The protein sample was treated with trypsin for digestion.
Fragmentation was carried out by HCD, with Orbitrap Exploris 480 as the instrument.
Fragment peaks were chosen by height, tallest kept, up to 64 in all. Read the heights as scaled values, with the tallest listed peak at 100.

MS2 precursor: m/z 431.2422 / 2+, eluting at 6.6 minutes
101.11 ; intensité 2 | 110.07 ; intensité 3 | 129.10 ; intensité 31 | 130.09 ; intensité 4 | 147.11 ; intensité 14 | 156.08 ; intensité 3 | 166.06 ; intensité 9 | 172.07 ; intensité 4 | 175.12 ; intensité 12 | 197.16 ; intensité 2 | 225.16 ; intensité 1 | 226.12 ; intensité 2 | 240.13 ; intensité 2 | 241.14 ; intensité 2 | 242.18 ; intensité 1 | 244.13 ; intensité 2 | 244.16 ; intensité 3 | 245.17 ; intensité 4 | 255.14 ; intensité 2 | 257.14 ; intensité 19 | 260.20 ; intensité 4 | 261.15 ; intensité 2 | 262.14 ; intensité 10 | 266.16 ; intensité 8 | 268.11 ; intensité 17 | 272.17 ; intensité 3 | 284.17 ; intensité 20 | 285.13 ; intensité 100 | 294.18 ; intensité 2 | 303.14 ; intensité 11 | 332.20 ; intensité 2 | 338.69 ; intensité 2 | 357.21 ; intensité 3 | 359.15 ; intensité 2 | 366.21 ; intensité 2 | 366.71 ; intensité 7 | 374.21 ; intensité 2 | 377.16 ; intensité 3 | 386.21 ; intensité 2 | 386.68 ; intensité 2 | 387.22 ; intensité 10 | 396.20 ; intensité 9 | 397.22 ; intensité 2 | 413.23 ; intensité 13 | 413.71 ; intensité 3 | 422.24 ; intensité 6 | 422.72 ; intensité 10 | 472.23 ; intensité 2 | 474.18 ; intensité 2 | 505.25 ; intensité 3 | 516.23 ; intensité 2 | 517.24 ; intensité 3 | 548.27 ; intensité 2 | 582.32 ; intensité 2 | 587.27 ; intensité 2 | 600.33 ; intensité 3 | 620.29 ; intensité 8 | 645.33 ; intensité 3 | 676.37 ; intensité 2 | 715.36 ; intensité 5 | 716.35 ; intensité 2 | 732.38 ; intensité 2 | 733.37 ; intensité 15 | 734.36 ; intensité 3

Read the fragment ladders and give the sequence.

The 2+ precursor at m/z 431.2422 corresponds to a neutral mass of 860.470 Da.

The y ladder begins at 19.018 (water plus a proton) and is read from the C-terminus:
y1 147.11: +128.09 = K
y2 262.14: +115.03 = D
y3 377.16: +115.02 = D
y4 505.25: +128.09 = K
y5 620.29: +115.04 = D
y6 733.37: +113.08 = L/I
Gap between the last y ion and the whole peptide (MH+): 128.11 = K

b ladder, starting at 1.007 for a proton, read from the N-terminus:
b2 242.18: +241.17 = a gap that fits K + L/I (order open)
b3 357.21: +115.03 = D
b5 600.33: +243.12 = a gap that fits D + K, or G + W, or R + S (order open)
b6 715.36: +115.03 = D
MH+ less water exceeds the last b ion by 128.11, corresponding to K

Peptide match KLDKDDK; calc. mass 860.460 Da. The steps do not tell L from I, so the letters chosen there are not shown by the ladders.

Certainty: 0.90
Marked peaks:
147.11: y1
262.14: y2
377.16: y3
505.25: y4
620.29: y5
733.37: y6
242.18: b2
357.21: b3
600.33: b5
715.36: b6
129.10: y1-H2O
130.09: y1-NH3
244.13: y2-H2O
359.15: y3-H2O
716.35: y6-NH3
225.16: b2-NH3
582.32: b5-H2O
101.11: a1
422.24: precursor-H2O++
422.72: precursor-NH3++
474.18: internal DKDD